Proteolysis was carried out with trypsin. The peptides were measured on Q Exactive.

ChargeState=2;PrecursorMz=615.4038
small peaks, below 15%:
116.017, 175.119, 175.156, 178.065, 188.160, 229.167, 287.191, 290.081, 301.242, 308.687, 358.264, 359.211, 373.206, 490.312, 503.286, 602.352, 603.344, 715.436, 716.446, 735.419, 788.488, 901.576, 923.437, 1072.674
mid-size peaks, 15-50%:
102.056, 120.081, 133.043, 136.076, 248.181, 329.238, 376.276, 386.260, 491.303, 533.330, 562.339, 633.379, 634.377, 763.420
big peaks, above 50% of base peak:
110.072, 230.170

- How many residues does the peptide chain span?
  It has 7 residues.

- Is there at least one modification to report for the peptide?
  Affirmative: a TMT 6/10/11-plex tag on the N-terminus and a TMT 6/10/11-plex tag on K7.

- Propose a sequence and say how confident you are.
  [+229.1629]-VLGQLNK[+229.1629] (high, 90%)

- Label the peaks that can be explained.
    230.17 tag ion
  376.28 y1
  329.24 b1
  901.58 y6
  301.24 a1
  788.49 y5
  490.31 y2
  358.26 y1-18
Looks chimeric with: [+229.1629]-GVFTEC[+57.0215]C[+57.0215]EAADK[+229.1629]/3 at m/z 615.64, with b2 386.26, y2 491.30, b3 533.33, y3 562.34, y4 633.38, b4 634.38, b5 763.42